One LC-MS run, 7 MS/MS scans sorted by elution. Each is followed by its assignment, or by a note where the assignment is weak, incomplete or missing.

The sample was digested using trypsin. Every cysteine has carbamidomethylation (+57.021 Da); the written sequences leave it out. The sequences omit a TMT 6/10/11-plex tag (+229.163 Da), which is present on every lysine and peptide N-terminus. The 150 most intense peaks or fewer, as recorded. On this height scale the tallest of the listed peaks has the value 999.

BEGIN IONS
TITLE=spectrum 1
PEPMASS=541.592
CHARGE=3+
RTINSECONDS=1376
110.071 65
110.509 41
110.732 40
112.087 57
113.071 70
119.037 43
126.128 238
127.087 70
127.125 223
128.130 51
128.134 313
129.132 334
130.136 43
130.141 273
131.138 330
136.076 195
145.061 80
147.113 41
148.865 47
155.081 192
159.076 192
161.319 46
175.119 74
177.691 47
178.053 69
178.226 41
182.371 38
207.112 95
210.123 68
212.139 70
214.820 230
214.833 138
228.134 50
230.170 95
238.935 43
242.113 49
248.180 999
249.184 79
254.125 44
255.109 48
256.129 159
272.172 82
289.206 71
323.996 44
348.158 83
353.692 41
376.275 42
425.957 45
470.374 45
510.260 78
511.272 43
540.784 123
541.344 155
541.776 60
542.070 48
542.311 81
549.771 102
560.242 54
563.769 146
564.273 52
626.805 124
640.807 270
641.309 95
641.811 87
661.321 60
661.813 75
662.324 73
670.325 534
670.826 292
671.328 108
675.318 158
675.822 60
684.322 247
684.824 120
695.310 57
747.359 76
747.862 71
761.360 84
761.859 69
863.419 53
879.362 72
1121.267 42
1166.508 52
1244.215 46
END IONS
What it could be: none found

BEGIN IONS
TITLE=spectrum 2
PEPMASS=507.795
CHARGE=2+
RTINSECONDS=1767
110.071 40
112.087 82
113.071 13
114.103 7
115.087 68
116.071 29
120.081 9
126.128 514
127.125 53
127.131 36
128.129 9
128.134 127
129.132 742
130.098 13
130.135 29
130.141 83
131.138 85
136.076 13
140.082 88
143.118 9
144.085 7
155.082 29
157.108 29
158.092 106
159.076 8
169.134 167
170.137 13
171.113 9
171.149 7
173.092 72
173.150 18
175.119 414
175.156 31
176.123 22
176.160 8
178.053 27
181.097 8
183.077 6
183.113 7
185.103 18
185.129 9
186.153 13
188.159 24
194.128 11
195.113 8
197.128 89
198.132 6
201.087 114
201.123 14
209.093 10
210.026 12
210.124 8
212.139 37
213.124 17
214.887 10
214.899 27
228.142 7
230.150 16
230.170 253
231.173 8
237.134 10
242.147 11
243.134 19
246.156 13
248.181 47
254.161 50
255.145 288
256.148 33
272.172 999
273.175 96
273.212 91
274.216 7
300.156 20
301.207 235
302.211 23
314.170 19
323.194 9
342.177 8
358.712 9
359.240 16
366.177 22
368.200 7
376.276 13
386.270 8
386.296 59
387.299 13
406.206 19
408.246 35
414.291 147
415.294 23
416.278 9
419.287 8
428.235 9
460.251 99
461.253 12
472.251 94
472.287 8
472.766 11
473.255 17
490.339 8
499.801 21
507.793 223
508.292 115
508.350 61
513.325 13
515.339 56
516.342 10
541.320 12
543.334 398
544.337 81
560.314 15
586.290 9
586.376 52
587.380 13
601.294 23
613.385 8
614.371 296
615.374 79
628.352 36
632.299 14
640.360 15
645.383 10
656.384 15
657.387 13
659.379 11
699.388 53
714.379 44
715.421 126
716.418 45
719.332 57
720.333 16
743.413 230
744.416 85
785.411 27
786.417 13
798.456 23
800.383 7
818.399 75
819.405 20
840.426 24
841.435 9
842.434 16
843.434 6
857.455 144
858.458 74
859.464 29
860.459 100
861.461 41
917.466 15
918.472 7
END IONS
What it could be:
* AIEAEPR | fairly high
Chemical formula: C41[13C]4H76N11[15N]O14 | Calculated monoisotopic mass: 1013.5708 Da | Cleavages seen: 6 of 6
Marked peaks: 175.119 (y1), 272.172 (y2), 472.251 (y4), 601.294 (y5), 714.379 (y6), 301.207 (b1), 414.291 (b2), 543.334 (b3), 614.371 (b4), 743.413 (b5), 157.108 (y1-H2O), 158.092 (y1-NH3), 254.161 (y2-H2O), 255.145 (y2-NH3), 273.212 (a1), 386.296 (a2), 515.339 (a3), 586.376 (a4), 715.421 (a5), 507.793 (prec²⁺), 173.092 (int. EA-CO), 183.077 (int. EA-H2O), 201.087 (int. EA), 243.134 (int. IE), 314.170 (int. IEA), 112.087 (imm. R-NH3), 230.170 (tag ion), 126.128 (reporter), 127.125 (reporter), 127.131 (reporter), 128.129 (reporter), 128.134 (reporter), 129.132 (reporter), 130.135 (reporter), 130.141 (reporter), 131.138 (reporter), 176.123 (y1 iso1), 231.173 (tag ion iso1), 256.148 (y2-NH3 iso1), 273.175 (y2 iso1), 274.216 (a1 iso1), 302.211 (b1 iso1), 387.299 (a2 iso1), 415.294 (b2 iso1), 473.255 (y4 iso1), 508.292 (prec²⁺ iso1), 516.342 (a3 iso1), 544.337 (b3 iso1), 587.380 (a4 iso1), 615.374 (b4 iso1), 716.418 (a5 iso1), 744.416 (b5 iso1)

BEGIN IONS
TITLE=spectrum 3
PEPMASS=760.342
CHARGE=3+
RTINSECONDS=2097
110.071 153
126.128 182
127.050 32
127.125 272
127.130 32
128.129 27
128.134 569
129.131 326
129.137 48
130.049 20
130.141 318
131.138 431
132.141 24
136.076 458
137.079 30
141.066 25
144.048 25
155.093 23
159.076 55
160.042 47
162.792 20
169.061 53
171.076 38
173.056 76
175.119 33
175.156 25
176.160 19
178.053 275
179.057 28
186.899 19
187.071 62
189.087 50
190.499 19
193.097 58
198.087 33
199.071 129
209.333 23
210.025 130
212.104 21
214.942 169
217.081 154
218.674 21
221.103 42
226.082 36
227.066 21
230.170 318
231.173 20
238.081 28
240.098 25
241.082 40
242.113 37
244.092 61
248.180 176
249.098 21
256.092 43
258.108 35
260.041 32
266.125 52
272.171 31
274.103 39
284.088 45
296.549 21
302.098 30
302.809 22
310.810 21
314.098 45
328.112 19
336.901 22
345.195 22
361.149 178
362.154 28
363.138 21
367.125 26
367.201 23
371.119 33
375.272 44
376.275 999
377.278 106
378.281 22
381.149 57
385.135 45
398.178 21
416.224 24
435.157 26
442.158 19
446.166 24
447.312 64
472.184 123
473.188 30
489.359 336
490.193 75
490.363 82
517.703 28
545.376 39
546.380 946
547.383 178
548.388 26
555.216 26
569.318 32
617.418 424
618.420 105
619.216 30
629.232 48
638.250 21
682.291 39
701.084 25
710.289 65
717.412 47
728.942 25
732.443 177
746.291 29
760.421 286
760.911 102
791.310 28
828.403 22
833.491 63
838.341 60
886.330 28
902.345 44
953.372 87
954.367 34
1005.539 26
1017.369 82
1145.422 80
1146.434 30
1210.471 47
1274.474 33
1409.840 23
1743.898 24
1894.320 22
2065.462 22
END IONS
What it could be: no peptide assigned

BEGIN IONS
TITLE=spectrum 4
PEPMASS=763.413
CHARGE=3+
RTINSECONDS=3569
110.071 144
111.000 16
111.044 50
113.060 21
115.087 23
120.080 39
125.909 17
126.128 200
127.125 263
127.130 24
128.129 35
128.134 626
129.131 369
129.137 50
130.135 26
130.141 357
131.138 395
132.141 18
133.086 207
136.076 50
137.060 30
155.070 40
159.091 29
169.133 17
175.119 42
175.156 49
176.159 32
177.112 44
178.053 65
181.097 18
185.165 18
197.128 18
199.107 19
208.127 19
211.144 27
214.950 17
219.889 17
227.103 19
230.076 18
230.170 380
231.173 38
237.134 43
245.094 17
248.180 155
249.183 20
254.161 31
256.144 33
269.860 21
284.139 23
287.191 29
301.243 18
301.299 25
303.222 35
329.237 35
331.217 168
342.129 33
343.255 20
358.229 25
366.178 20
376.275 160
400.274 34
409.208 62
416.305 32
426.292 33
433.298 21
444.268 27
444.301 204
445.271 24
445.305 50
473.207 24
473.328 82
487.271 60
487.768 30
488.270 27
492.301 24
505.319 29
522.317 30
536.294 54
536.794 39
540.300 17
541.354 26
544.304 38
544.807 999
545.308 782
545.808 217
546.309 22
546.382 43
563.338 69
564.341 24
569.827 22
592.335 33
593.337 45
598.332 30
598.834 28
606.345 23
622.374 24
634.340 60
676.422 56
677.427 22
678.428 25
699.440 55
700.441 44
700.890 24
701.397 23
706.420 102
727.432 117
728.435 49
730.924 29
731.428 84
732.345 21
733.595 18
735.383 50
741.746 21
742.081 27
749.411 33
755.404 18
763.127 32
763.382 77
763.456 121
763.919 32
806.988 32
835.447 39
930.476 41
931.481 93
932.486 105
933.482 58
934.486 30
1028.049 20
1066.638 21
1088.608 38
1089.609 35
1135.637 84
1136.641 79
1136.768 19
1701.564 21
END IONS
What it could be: unidentified

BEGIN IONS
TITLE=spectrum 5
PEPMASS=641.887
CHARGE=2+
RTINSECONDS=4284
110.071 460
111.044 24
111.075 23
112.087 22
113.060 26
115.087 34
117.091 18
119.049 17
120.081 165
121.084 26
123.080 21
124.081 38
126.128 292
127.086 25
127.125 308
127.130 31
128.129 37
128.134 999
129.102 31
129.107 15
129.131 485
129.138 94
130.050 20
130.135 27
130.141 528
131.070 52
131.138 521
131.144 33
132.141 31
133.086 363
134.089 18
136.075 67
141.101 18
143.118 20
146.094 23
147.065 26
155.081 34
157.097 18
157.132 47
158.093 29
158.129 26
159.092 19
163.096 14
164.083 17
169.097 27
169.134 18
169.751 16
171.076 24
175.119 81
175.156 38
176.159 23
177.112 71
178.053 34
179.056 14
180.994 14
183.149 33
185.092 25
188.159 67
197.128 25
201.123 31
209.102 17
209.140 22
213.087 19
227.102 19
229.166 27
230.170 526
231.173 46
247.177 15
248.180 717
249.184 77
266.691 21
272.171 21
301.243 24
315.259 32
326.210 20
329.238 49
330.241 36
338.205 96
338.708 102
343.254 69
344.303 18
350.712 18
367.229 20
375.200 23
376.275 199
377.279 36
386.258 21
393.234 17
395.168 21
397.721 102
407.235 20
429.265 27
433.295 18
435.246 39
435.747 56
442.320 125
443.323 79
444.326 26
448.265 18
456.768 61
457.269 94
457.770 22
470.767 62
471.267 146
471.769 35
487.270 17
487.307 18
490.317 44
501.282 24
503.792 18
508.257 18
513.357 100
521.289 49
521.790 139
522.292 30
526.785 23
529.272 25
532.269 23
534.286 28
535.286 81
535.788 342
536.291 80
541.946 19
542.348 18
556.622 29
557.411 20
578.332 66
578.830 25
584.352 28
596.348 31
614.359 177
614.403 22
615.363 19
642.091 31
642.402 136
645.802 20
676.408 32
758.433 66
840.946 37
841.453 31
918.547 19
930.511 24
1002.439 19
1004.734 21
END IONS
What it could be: unassigned

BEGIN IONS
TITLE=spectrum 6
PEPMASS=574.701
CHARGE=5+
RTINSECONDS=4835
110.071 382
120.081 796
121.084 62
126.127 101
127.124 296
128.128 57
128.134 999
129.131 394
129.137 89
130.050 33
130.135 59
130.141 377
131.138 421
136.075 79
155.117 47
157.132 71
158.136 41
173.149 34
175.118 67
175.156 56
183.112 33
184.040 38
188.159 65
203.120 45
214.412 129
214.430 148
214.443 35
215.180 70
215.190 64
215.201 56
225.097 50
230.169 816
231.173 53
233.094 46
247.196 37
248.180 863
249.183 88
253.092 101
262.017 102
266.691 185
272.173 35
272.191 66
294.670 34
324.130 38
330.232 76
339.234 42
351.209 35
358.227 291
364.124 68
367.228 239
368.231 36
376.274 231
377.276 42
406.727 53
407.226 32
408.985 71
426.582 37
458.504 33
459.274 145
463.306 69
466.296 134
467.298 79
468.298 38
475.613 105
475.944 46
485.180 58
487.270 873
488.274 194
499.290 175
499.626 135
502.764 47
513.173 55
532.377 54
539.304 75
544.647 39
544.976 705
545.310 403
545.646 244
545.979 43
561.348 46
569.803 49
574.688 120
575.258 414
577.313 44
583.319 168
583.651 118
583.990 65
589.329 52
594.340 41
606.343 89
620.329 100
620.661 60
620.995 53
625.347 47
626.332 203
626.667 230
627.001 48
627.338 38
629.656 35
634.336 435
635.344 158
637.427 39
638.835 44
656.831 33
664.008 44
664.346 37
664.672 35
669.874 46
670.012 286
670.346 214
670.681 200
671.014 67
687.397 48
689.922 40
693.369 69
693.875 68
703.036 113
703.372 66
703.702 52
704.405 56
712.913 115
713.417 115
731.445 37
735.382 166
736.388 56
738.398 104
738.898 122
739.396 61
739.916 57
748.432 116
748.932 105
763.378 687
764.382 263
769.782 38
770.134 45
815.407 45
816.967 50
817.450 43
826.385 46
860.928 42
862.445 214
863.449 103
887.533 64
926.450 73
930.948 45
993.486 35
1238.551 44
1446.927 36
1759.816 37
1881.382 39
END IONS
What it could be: unknown

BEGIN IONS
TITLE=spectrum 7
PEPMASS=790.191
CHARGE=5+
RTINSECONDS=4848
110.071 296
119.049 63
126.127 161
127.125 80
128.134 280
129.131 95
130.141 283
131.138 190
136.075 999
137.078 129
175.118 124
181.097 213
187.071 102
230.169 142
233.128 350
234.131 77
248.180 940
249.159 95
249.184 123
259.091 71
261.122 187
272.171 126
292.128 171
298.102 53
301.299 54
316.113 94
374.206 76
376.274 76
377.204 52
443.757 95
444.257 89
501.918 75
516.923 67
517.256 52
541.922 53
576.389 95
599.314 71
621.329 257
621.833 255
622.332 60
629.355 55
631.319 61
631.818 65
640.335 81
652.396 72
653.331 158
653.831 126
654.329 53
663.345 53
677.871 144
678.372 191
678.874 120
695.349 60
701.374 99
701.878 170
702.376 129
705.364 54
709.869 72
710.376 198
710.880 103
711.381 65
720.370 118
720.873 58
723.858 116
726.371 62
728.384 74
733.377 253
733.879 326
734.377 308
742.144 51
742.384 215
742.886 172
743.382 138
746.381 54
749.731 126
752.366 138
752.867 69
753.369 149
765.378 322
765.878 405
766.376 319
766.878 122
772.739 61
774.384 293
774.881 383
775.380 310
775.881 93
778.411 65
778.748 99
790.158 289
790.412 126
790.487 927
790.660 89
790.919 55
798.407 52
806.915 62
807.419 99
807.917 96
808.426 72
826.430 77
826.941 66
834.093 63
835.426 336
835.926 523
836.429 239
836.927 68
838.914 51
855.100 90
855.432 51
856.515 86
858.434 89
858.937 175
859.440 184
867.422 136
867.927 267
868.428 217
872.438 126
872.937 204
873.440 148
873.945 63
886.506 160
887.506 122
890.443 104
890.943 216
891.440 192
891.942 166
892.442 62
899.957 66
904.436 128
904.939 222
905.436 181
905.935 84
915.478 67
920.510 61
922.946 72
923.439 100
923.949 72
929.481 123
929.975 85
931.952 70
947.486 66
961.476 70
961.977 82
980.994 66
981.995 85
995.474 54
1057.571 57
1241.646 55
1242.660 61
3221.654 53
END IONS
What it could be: unassigned